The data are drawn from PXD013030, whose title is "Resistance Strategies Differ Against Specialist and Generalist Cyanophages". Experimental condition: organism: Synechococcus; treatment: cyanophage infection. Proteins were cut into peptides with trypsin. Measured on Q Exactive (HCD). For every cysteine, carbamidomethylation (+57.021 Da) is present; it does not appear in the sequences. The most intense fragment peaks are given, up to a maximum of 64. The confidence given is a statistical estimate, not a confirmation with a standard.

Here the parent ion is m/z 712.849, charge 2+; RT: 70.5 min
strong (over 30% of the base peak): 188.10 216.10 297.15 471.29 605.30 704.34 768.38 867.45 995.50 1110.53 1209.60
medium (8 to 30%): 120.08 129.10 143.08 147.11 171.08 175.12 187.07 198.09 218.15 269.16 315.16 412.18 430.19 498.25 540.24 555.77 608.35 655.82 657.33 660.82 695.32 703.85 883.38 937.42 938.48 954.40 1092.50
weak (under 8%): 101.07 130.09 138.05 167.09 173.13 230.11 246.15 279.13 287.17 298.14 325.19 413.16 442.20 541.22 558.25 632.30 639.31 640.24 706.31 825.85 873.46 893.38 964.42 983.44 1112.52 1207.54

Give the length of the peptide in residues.
The peptide is 14 residues long.

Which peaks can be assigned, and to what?
y1 = 147.11, y2 = 218.15, y5 = 471.29, y6 = 608.35, y7 = 768.38, y8 = 867.45, y9 = 938.48, y10 = 995.50, y10(2+) = 498.25, y11 = 1110.53, y11(2+) = 555.77, y12 = 1209.60, y12(2+) = 605.30, y13(2+) = 655.82, b2 = 216.10, b3 = 315.16, b4 = 430.19, b6 = 558.25, b9 = 954.40, b12 = 1207.54, y1-H2O = 129.10, y1-NH3 = 130.09, b2-H2O = 198.09, b3-H2O = 297.15, b3-NH3 = 298.14, b4-H2O = 412.18, b4-NH3 = 413.16, b6-H2O = 540.24, b6-NH3 = 541.22, b7-H2O = 639.31, a2 = 188.10, a3 = 287.17, parent-H2O(2+) = 703.85, parent-NH3(2+) = 704.34, internal PGVA = 325.19

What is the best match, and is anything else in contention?
1) NTVDGAVCHPGVAK: firm, 99%

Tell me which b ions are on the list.
b2, b3, b4, b6, b9 and b12.

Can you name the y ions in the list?
y1, y2, y5, y6, y7, y8, y9, y10, y11, y12 and y13.

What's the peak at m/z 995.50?
Assignment for m/z 995.50: y10, i.e. the last 10 residues (GAVCHPGVAK), charge 1+.